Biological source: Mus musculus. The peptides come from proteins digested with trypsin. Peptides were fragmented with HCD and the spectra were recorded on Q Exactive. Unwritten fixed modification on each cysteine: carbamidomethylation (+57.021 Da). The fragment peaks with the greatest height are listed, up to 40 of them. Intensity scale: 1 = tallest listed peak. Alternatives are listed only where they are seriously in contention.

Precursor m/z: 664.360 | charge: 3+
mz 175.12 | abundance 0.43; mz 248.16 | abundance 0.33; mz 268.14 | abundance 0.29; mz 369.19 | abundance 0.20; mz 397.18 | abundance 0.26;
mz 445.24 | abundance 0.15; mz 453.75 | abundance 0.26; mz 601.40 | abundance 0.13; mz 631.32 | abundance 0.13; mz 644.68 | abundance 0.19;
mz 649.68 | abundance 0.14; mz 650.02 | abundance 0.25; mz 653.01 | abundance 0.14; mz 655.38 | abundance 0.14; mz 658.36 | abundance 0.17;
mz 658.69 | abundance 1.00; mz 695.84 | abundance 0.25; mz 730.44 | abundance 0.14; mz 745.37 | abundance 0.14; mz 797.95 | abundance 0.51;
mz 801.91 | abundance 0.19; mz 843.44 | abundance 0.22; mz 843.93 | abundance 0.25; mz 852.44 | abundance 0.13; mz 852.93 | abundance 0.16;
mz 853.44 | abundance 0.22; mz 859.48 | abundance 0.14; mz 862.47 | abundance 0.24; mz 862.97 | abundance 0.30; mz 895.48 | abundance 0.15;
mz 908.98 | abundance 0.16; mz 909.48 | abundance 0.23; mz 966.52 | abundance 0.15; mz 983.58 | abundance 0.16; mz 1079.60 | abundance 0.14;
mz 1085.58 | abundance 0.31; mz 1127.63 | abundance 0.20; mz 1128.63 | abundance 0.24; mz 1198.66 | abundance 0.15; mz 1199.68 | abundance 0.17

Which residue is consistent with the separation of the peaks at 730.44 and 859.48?
Observed difference: 129.04. Matching residue: glutamate (E). Residue mass: 129.04.

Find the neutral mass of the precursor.
In daltons, 1990.058, from (m/z − 1.00728) × 3.

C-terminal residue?
Arginine (R)

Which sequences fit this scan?
1. [-17.0265]-QREPQKRPEEEVLTLR [secure]

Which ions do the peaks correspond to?
658.69	precursor-NH3+++
797.95	y13++
175.12	y1
1085.58	y9
862.97	y14++ iso1
268.14	b2
453.75	b7++
397.18	b3
843.93	b14-NH3++
695.84	b11++
862.47	y14++
909.48	b15++ iso1
843.44	b14-H2O++
369.19	a3
801.91	b13++
658.36	precursor-H2O+++
908.98	b15++
852.93	b14++ iso1
445.24	b7-NH3++
745.37	b12++
730.44	y6
859.48	y7
601.40	y5
852.44	b14++
631.32	b10++

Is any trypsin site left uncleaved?
No cut occurred after R2 and K6, so the count is 2.